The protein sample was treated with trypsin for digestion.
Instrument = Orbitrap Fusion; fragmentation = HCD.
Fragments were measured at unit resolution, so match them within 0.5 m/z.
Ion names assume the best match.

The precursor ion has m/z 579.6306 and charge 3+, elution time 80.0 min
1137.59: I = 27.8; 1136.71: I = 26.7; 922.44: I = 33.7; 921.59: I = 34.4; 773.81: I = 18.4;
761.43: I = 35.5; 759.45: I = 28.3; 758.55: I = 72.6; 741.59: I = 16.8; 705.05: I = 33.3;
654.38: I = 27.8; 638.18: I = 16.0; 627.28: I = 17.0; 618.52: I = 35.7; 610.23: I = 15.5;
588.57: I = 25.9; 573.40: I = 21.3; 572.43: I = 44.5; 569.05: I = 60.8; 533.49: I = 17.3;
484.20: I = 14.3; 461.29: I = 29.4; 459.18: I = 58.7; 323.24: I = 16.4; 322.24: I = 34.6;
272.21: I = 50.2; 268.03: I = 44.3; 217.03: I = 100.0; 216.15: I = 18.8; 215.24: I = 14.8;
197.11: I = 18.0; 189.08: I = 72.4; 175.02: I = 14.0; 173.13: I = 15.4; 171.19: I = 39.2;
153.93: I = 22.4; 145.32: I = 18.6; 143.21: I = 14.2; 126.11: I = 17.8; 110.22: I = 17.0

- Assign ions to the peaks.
  175.02 = y1 +R, 322.24 = y2 +F, 459.18 = y3 +H, 572.43 = y4 +L, 758.55 = y5 +W, 921.59 = y6 +Y, 461.29 = y6++, 1136.71 = y8 +SQ, 569.05 = y8++, 618.52 = y9++ +V, 217.03 = b2 +SE, 216.15 = b4++ +LT, 741.59 = y5-NH3, 484.20 = b5-H2O, 189.08 = a2, 110.22 = H immonium, 573.40 = y4 isotope, 759.45 = y5 isotope

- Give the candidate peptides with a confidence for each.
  {"SELTAVSQYWLHFR": "99%"}

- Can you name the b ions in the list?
  b2 and b4.

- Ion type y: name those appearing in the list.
  y1, y2, y3, y4, y5, y6, y8 and y9.